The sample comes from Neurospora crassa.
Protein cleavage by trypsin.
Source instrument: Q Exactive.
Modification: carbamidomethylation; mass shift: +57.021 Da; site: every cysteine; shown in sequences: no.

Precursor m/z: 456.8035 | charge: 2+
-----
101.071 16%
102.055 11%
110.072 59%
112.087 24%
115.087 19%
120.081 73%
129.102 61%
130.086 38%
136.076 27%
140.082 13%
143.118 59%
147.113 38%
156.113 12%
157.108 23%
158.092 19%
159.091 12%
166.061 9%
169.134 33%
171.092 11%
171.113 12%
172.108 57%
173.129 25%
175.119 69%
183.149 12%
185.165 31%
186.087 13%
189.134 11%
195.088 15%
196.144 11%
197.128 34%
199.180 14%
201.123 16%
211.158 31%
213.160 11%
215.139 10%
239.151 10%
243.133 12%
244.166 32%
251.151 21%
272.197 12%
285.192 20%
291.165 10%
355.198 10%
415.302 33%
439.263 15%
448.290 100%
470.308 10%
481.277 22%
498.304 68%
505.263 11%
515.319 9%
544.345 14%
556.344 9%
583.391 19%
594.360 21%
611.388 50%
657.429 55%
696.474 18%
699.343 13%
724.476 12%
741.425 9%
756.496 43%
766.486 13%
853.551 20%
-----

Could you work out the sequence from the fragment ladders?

Precursor record: m/z 456.8035 | charge 2+ | neutral mass 911.592 Da.

Series: y; read from: C-terminus; start: water plus a proton (19.018):
y? 189.134: +170.116 = tentatively A + V, or G + L/I, order unknown
y? 415.302: +226.168 = tentatively L/I + L/I
y? 544.345: +129.043 = E
y? 657.429: +113.084 = L/I
y? 756.496: +99.067 = V
Last y ion to MH+: 156.10 = R

b-ion series, N-terminus onward, starting at 1.007 (a proton):
b? 498.304: +497.297 = an unresolved gap
b? 611.388: +113.084 = L/I
b? 724.476: +113.088 = L/I
From the end of the b ladder to the whole peptide (MH+, less water): 170.11 = tentatively A + V, or G + L/I, order unknown

Putting the steps together: RVLELL[gap 170.116]. This is not a full sequence. I and L are not distinguished.

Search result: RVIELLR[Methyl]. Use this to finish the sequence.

170.116 = R[Methyl] (calculated 170.117)
Total: 911.592 Da calculated, 911.592 Da from the precursor.

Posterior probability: 90%
Annotation: Imm-E (102.055), Imm-R-NH3 (112.087), y1-NH3 (172.108), y1 (189.134), b2-NH3 (239.151), y2-NH3 (285.192), y3 (415.302), precursor-NH3++ (448.290), a4 (470.308), b4-NH3 (481.277), b4 (498.304), y4 (544.345), a5 (583.391), b5-NH3 (594.360), b5 (611.388), y5 (657.429), a6 (696.474), b6 (724.476), y6 (756.496)